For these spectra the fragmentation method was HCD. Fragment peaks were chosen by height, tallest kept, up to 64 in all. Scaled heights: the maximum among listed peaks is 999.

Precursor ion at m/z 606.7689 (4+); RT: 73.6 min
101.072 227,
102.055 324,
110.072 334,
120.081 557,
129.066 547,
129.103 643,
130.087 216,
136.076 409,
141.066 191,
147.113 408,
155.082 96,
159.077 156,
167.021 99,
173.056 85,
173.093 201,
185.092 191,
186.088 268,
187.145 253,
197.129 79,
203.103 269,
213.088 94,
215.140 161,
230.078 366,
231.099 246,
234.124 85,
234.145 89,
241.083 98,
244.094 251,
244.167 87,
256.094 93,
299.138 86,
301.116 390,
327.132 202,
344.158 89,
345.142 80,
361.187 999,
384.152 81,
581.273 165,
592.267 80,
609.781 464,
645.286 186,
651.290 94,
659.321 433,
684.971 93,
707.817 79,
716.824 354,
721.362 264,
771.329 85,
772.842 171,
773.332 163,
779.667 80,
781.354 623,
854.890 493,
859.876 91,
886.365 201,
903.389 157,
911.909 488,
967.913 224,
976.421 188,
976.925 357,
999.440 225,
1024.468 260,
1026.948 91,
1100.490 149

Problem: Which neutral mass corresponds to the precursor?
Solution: Multiplying (m/z − 1.00728) by 4 gives a neutral mass of 2423.046 Da.

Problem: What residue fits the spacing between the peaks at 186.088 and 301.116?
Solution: The match is aspartate (D): gap 115.028, residue mass 115.027.

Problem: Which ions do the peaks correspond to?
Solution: y6 2+ at 361.187; y1-H2O at 129.103; y14 2+ at 781.354; F immonium at 120.081; b2 at 129.066; y15 2+ at 854.890; y16 2+ at 911.909; y11 2+ at 609.781; y12 2+ at 659.321; y1 at 147.113; b4 at 301.116; GGD internal at 230.078; y17 2+ isotope at 976.925; y13 2+ at 716.824; H immonium at 110.072; E immonium at 102.055; TE-CO internal at 203.103; b3 at 186.088; y6 at 721.362; y9 at 1024.468; EN internal at 244.094; TE internal at 231.099; a2 at 101.072; y17-NH3 2+ at 967.913; y1-NH3 at 130.087; TEN-H2O internal at 327.132; AT internal at 173.093; y17 2+ at 976.421; y14-NH3 2+ at 772.842; y10 2+ at 581.273; y16-NH3 2+ at 903.389; AT-H2O internal at 155.082; TE-H2O internal at 213.088; y17 3+ at 651.290; y18 3+ at 684.971; y18 2+ at 1026.948; y2 at 234.145; GD internal at 173.056; TEN internal at 345.142; y13-H2O 2+ at 707.817

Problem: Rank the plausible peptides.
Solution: AGGDATENFEDVGHSTDAREMSK 99%

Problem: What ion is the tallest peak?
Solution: Peak at m/z 361.187, assigned y6 2+: the last 6 residues (AREMSK), charge 2+.

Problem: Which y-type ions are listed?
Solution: y1, y2, y6, y9, y10, y11, y12, y13, y14, y15, y16, y17 and y18.

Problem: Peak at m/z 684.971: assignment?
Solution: The annotation at m/z 684.971 is y18 3+, which stands for the last 18 residues (TENFEDVGHSTDAREMSK), charge 3+.